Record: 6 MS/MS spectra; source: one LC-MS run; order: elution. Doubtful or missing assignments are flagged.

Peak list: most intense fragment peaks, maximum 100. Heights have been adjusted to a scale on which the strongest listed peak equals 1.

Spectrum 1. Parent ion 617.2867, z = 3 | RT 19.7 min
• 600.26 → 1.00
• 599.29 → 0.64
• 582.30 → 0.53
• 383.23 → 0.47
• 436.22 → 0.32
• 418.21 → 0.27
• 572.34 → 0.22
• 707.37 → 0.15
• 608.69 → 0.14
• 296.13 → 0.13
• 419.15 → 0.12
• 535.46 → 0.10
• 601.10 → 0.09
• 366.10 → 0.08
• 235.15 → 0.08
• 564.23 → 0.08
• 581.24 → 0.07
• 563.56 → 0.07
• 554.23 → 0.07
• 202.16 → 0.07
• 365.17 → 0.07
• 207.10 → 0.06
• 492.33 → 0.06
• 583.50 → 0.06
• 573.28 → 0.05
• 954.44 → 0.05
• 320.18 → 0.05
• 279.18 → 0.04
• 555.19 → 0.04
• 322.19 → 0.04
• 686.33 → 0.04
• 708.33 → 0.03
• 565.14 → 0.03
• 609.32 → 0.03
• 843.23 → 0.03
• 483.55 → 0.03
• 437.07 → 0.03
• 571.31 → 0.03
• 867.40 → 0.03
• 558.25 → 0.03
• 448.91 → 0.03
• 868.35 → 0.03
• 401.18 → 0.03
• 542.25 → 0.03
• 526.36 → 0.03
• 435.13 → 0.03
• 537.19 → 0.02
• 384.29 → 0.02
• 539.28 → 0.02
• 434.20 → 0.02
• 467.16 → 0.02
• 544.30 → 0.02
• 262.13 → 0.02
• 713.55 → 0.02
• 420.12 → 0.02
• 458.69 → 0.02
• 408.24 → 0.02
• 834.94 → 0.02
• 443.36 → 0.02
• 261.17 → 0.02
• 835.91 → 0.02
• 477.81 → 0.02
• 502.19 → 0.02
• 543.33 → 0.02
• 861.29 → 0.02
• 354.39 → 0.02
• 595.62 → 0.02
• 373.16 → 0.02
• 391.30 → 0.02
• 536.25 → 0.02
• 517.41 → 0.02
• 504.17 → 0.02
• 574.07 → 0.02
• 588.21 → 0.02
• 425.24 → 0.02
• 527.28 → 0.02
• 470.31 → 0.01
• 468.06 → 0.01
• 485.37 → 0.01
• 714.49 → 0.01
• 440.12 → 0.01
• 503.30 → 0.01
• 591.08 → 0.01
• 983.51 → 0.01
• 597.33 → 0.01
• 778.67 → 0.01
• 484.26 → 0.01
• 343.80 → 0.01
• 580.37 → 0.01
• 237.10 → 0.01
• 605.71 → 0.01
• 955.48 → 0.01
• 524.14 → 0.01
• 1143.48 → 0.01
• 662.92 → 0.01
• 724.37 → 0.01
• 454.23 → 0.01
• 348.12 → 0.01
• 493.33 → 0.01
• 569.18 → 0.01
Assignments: 539.28 -> y4, 707.37 -> y6 +PA, 867.40 -> y7 +C[Carbamidomethyl], 434.20 -> y7++, 954.44 -> y8 +S, 582.30 -> y10++ +PL, 526.36 -> b5, 686.33 -> b6 +C[Carbamidomethyl], 448.91 -> b8++ +PL, 492.33 -> b9++ +S, 572.34 -> b10++ +C[Carbamidomethyl], 713.55 -> b13++ +PAN, 320.18 -> y2-H2O, 708.33 -> y6 isotope, 955.48 -> y8 isotope
Sequence: RSPANC[Carbamidomethyl]PLSC[Carbamidomethyl]PANSRY (0.99)

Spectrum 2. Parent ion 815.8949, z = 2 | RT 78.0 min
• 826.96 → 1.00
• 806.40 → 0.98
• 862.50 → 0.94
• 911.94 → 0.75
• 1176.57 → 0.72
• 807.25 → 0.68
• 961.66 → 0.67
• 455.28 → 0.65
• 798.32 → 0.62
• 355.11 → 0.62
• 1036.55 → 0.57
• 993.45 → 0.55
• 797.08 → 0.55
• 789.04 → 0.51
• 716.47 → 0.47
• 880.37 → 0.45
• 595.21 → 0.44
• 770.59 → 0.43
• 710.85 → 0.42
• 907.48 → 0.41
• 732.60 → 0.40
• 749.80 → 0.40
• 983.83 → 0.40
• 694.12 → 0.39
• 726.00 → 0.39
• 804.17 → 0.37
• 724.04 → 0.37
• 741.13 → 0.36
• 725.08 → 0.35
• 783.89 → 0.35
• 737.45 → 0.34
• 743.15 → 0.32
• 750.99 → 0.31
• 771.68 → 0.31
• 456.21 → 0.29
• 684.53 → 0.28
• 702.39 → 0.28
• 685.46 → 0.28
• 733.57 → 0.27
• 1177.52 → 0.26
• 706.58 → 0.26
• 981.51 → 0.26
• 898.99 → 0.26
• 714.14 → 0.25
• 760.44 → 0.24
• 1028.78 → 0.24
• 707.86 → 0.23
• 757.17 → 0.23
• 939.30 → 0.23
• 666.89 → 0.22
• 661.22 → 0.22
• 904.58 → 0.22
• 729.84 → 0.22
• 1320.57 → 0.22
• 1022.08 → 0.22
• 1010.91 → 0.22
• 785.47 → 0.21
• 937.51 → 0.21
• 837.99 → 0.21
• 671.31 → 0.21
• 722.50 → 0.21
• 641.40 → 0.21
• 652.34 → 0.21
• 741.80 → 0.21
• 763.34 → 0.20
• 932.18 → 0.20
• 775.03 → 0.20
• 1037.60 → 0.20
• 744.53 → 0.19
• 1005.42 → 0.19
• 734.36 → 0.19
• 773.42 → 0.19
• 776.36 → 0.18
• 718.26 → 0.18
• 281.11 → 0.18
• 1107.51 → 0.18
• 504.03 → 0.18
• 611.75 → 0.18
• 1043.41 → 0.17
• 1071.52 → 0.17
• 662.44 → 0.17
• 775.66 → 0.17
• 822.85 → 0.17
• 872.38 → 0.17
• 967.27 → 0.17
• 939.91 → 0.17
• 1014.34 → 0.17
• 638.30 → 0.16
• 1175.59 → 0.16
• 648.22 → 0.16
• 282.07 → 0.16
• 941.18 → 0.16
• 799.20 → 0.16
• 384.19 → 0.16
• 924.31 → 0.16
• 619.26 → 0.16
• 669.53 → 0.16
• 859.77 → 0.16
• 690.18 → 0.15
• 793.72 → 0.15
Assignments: 595.21 -> y4, 1176.57 -> y10, 384.19 -> b3 +VRQ, 455.28 -> b4 +A, 737.45 -> b7 +PGQ, 907.48 -> b9 +GL, 1036.55 -> b10 +E, 1005.42 -> y8-NH3, 776.36 -> b8-H2O, 1037.60 -> b10 isotope, 1177.52 -> y10 isotope
Sequence: VRQAPGQGLEWM[Oxidation]GW (0.90)

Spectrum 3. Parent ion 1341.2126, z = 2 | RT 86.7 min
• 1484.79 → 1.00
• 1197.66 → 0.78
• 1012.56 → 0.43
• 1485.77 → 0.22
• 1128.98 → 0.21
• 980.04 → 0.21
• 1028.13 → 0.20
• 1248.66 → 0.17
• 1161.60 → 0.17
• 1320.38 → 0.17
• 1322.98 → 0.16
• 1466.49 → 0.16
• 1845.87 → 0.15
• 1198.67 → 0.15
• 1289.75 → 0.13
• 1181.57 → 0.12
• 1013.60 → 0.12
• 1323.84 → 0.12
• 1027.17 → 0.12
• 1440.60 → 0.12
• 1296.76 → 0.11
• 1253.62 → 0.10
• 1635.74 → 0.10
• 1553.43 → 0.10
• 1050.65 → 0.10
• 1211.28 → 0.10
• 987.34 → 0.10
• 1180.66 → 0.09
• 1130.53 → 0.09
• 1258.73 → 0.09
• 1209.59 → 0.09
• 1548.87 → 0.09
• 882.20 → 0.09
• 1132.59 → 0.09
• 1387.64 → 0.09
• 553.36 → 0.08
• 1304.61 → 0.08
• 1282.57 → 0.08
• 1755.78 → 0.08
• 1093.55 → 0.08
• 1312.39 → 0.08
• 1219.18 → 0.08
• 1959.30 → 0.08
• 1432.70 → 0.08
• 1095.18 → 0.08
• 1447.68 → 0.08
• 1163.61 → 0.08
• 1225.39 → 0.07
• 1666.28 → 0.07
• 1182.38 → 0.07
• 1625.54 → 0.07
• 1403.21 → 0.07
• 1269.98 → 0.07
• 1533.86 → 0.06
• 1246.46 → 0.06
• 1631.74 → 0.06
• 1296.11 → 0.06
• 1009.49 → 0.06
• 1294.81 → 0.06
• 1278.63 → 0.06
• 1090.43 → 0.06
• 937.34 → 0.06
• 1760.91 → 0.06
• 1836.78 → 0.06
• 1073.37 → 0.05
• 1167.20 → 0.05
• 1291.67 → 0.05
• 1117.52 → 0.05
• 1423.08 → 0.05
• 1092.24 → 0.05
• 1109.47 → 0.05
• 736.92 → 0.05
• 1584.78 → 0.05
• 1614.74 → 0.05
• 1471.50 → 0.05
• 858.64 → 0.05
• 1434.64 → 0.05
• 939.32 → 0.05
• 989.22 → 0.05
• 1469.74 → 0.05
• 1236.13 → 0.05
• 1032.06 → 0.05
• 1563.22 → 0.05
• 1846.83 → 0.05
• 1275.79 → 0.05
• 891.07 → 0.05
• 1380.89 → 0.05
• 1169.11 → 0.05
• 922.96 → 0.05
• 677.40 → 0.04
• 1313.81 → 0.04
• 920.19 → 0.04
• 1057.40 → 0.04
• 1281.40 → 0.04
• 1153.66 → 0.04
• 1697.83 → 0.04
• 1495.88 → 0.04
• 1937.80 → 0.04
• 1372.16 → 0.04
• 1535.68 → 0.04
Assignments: 858.64 -> y8, 987.34 -> y9 +E, 1387.64 -> y13, 1484.79 -> y14 +P, 1631.74 -> y15 +F, 1845.87 -> y17 +TL, 1248.66 -> y24++, 553.36 -> b6, 937.34 -> b10, 1050.65 -> b11 +L, 1197.66 -> b12 +F, 1294.81 -> b13 +P, 1614.74 -> y15-NH3, 1180.66 -> b12-NH3, 1548.87 -> b16-NH3, 1198.67 -> b12 isotope, 1485.77 -> y14 isotope, 1846.83 -> y17 isotope
Sequence: GQPKAAPSVTLFPPSSEELQANKATL (0.65); else QPKANPTVTLFPPSSEELQANKATL (0.30)
Another sequence also explains some of the peaks.

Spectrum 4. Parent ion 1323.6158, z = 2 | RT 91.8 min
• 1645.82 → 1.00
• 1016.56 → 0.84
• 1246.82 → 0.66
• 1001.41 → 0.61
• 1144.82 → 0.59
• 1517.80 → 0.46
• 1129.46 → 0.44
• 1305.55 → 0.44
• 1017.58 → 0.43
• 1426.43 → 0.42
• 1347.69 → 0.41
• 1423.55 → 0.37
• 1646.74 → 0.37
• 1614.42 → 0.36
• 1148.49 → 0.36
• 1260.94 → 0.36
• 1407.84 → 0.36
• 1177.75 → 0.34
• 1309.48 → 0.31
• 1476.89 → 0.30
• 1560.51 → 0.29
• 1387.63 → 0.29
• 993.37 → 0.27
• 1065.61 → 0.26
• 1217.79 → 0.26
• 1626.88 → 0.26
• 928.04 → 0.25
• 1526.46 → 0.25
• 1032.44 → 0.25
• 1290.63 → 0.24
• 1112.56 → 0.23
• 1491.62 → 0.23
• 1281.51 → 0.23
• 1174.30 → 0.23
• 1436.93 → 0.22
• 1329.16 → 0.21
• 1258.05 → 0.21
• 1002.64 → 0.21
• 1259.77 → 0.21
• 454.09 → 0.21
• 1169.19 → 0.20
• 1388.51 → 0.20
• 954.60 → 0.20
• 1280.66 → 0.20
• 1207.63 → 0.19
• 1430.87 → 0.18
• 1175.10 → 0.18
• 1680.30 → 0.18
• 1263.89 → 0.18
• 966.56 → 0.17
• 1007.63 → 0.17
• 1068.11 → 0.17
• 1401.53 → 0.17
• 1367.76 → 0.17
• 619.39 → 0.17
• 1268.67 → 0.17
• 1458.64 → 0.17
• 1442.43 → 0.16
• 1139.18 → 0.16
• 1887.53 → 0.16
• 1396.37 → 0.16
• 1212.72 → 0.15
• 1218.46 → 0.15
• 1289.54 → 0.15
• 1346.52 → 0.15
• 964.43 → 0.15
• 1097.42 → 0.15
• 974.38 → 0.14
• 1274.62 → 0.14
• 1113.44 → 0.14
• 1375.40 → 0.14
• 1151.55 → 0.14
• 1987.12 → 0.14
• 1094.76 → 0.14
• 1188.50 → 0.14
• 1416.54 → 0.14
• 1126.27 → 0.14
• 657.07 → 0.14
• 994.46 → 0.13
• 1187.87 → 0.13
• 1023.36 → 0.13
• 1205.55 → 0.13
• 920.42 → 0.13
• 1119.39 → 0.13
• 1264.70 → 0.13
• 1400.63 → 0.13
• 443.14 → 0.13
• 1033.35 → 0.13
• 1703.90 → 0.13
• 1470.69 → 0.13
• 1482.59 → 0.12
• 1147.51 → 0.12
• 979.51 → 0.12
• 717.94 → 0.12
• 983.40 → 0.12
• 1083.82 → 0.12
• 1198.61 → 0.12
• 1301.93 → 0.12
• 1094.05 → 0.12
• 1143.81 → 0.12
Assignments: 1001.41 -> y8, 1129.46 -> y9 +Q, 1400.63 -> y12 +TGL, 1032.44 -> b11, 1347.69 -> b14 +TIT, 1517.80 -> b16 +GL, 1645.82 -> b17 +Q, 983.40 -> y8-H2O, 1281.51 -> y11-H2O, 1387.63 -> b15-NH3, 1987.12 -> b20 or y18, 1033.35 -> b11 isotope, 1388.51 -> b15-NH3 isotope, 1646.74 -> b17 isotope
Sequence: SASRSGNTASLTITGLQPEDEADYY (0.90)

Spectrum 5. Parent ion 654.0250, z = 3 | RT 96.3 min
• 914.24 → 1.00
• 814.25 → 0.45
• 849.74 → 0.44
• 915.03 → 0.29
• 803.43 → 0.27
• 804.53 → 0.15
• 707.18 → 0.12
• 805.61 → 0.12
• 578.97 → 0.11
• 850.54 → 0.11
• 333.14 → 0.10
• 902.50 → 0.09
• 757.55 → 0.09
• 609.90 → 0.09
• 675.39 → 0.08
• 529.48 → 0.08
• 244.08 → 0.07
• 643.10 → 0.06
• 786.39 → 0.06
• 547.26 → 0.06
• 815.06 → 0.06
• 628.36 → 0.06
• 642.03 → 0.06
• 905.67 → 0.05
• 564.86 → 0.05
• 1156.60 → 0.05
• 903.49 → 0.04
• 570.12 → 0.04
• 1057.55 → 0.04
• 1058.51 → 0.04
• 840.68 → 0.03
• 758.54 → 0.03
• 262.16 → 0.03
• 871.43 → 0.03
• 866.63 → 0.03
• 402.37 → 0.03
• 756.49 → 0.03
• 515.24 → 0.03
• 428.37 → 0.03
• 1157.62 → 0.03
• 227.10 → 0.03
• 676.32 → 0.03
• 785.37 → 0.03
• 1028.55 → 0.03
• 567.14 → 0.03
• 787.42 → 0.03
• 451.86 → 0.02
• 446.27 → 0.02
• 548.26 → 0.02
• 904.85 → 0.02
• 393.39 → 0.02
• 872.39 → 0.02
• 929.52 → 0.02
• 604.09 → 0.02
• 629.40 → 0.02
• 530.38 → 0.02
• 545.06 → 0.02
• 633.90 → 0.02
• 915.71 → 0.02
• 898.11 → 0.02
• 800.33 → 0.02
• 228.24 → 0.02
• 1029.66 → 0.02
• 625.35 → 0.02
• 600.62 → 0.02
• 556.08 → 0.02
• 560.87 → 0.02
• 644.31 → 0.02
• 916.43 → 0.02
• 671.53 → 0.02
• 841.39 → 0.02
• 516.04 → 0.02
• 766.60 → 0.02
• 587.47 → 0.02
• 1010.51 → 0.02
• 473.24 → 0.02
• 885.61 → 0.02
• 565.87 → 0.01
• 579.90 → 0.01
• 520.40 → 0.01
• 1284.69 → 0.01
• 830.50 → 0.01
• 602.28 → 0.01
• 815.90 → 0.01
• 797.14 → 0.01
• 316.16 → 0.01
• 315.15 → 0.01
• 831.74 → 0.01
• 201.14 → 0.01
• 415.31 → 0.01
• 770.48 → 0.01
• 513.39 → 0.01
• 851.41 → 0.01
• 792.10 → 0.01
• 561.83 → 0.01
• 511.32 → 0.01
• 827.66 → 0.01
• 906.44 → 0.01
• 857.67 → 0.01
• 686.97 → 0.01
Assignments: 547.26 -> y4, 675.39 -> y5 +K, 515.24 -> y8++ +LLQ, 849.74 -> y14++, 262.16 -> b2 +NM[Oxidation], 707.18 -> b12++, 244.08 -> b2-H2O, 803.43 -> y6 or b7, 548.26 -> y4 isotope, 676.32 -> y5 isotope
Sequence: NM[Oxidation]TAKQLKLLQKLDHY (0.85); else [Acetyl]-YQGHM[Oxidation]QVVGVTLKKKW (0.10)
Another sequence also explains some of the peaks.

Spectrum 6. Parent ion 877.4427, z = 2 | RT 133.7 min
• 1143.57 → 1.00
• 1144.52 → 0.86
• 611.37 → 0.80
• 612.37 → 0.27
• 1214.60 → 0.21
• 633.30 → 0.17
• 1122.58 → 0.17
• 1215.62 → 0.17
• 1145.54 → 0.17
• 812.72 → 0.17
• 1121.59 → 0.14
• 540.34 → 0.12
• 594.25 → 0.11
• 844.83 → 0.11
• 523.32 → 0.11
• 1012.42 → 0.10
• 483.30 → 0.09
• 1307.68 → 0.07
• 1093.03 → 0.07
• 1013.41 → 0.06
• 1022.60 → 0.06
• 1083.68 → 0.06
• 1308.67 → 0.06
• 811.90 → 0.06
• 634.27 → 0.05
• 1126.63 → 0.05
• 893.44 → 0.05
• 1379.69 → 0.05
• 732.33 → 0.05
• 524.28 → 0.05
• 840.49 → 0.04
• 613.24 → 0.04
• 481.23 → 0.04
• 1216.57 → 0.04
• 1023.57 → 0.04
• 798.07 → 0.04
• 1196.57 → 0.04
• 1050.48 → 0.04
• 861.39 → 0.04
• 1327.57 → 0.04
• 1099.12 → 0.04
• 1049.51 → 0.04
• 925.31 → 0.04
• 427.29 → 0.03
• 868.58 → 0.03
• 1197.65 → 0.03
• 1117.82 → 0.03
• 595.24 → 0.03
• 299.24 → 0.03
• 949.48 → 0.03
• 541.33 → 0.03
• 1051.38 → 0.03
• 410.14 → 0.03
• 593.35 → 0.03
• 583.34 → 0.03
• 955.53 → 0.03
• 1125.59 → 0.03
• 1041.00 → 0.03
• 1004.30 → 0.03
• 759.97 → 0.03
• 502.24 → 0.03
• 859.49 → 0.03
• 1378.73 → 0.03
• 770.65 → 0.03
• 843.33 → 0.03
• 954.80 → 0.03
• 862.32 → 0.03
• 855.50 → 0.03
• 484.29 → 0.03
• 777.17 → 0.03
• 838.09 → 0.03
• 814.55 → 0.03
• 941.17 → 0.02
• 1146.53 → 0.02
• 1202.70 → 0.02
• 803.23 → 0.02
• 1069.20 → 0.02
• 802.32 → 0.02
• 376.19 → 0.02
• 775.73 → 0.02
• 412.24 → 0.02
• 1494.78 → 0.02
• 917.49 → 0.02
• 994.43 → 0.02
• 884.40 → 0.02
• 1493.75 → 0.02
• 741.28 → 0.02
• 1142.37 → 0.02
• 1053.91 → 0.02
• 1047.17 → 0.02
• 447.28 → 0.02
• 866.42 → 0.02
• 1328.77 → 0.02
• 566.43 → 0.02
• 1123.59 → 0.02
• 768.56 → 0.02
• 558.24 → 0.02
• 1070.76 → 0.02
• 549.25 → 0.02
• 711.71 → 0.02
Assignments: 376.19 -> y3 +DEL, 447.28 -> y4 +A, 633.30 -> y5 +W, 732.33 -> y6 +V, 861.39 -> y7 +E, 1143.57 -> y10 +PGQ, 1214.60 -> y11 +A, 299.24 -> b3 +QGL, 427.29 -> b4 +Q, 540.34 -> b5 +L, 611.37 -> b6 +A, 893.44 -> b9 +PGQ, 1022.60 -> b10 +E, 1121.59 -> b11 +V, 1307.68 -> b12 +W, 1378.73 -> b13 +A, 1493.75 -> b14 +D, 1125.59 -> y10-H2O, 1196.57 -> y11-H2O, 410.14 -> b4-NH3, 523.32 -> b5-NH3, 593.35 -> b6-H2O, 594.25 -> b6-NH3, 583.34 -> a6, 524.28 -> b5-NH3 isotope, 541.33 -> b5 isotope, 595.24 -> b6-NH3 isotope, 612.37 -> b6 isotope, 634.27 -> y5 isotope, 862.32 -> y7 isotope, 1023.57 -> b10 isotope, 1144.52 -> y10 isotope, 1215.62 -> y11 isotope, 1308.67 -> b12 isotope, 1494.78 -> b14 isotope
Sequence: QGLQLAPGQEVWADEL (0.98)

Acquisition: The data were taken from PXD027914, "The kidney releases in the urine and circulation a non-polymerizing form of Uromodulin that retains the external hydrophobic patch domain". The material is from Homo sapiens. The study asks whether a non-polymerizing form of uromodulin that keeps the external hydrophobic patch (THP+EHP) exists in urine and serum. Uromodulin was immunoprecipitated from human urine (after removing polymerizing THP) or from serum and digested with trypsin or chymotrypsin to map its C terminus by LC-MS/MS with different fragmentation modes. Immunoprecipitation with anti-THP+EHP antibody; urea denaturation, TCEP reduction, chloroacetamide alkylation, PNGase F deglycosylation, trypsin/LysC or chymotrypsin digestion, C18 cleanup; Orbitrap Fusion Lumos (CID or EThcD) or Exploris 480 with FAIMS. Sample details: method: Orbitrap Fusion Lumos, chymotrypsin digest, CID. Proteins were proteolysed with chymotrypsin. Fragmentation used: CID. Expect fragment mass errors of up to 0.5 m/z.